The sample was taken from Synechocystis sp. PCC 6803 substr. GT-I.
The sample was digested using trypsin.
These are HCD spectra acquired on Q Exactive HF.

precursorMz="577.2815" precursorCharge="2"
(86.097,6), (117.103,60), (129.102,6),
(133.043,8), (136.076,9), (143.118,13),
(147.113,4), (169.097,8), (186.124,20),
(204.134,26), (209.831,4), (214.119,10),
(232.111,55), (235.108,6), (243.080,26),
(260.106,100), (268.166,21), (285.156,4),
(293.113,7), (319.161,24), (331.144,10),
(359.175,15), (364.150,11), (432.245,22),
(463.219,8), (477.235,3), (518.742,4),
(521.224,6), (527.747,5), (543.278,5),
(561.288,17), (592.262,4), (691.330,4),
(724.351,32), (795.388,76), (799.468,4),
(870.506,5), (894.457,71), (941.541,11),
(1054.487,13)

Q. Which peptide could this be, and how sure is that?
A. VC[+57.0215]VAYELDGK [confident, 99%]

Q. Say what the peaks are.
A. 147.113 = y1+ | 204.134 = y2+ | 319.161 = y3+ | 432.245 = y4+ | 561.288 = y5+ | 724.351 = y6+ | 795.388 = y7+ | 894.457 = y8+ | 1054.487 = y9+ | 527.747 = y9++ | 260.106 = b2+ | 359.175 = b3+ | 129.102 = y1-H2O+ | 186.124 = y2-H2O+ | 543.278 = y5-H2O+ | 518.742 = y9-H2O++ | 232.111 = a2+ | 235.108 = int AY | 293.113 = int YE | 331.144 = int C[+57.0215]VA | 364.150 = int AYE | 463.219 = int VAYE | 477.235 = int AYEL | 521.224 = int YELD | 86.097 = imm L/I | 133.043 = imm C(cam) | 136.076 = imm Y